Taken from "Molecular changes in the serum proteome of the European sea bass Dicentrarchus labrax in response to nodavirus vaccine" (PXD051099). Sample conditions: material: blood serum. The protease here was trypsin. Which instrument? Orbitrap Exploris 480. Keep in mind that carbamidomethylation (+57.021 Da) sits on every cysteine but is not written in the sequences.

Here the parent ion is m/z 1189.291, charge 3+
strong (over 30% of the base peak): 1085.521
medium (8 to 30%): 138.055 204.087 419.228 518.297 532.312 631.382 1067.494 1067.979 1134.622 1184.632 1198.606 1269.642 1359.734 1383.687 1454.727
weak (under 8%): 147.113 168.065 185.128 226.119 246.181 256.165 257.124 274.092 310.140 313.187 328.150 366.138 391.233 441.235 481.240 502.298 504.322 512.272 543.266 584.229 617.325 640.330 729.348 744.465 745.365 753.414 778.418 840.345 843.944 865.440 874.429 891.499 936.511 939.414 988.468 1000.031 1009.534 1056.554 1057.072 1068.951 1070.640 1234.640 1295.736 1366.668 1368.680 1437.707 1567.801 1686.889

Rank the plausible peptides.
IAAYLVLM[Oxidation]KDPQPTELAQLANALPNEQDQQVK, probability 99%

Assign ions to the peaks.
147.113,y1
246.181,y2
502.298,y4
617.325,y5
874.429,y7
988.468,y8
1085.521,y9
543.266,y9^2
1198.606,y10
1269.642,y11
1383.687,y12
1454.727,y13
1567.801,y14
185.128,b2
256.165,b3
419.228,b4
532.312,b5
631.382,b6
744.465,b7
891.499,b8
1134.622,b10
1359.734,b12
1686.889,b15
843.944,b15^2
1000.031,b18^2
1184.632,b22^2
1366.668,y12-17
1437.707,y13-17
1295.736,b12-64
391.233,a4
226.119,PQ internal
257.124,QQ internal
310.140,PTE-18 internal
313.187,LAQ internal
328.150,PTE internal
441.235,PTEL internal
512.272,PTELA internal
584.229,PNEQD internal
640.330,PTELAQ internal

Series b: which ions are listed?
b2, b3, b4, b5, b6, b7, b8, b10, b12, b15, b18 and b22.